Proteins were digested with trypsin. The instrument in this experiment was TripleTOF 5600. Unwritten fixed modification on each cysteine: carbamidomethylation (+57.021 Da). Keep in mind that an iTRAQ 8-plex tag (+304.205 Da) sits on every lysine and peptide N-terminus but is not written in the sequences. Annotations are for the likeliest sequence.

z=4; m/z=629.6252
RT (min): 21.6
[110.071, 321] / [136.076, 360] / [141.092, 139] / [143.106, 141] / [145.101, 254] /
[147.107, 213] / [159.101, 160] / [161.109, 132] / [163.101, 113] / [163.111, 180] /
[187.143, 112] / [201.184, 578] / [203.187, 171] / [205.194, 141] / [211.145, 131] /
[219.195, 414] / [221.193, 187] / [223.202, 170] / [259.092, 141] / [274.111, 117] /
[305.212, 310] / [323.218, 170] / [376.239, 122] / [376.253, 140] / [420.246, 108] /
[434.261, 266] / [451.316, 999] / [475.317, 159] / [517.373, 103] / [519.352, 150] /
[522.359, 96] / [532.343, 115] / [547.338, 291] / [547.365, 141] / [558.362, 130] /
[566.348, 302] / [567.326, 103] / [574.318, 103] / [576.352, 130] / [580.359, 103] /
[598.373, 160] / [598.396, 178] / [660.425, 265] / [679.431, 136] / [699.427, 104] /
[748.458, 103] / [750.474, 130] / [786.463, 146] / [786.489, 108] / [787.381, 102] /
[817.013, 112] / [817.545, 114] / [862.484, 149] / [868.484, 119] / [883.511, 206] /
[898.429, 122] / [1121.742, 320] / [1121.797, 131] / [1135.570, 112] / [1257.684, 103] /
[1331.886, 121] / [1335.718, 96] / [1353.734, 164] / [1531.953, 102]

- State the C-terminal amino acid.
  Residue: lysine (K).

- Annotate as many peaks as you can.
  305.212	intact tag
376.253	b1
451.316	y1
475.317	b2
558.362	b3-H2O
598.396	y2
699.427	y3
786.463	y4
817.013	b10^2
883.511	y5
1121.742	b5
1331.886	b7
1531.953	b9

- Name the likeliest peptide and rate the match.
  AVTLKPIEATPSTFK (confident, 99%)

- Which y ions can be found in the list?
  y1, y2, y3, y4 and y5.

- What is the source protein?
  Ureidoglycolate hydrolase (Ahy_A04g018804, A0A445DEQ2), residues 26 to 40; number of other genes with the same peptide: 2.

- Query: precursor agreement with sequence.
  Theory gives m/z 629.6370; the error is then -18.8 ppm.

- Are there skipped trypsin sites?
  Zero.